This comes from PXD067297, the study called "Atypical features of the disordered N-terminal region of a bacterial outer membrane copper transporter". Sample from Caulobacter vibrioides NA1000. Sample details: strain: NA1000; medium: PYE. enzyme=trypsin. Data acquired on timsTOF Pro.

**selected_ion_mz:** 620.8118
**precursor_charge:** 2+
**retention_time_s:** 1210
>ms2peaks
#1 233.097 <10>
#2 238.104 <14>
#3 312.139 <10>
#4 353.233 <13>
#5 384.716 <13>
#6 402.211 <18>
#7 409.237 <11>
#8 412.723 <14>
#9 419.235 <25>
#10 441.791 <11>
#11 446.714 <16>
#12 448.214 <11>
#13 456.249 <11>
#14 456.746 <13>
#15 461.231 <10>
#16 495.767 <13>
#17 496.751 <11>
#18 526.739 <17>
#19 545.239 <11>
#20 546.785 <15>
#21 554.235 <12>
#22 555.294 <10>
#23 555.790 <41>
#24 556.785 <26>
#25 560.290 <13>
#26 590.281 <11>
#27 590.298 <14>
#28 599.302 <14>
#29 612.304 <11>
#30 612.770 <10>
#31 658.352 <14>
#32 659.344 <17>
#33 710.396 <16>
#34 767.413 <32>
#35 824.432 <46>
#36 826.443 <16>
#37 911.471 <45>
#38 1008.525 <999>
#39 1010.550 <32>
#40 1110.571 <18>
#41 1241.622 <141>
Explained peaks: none
Top candidate: none found
Neutral mass: 1239.609 Da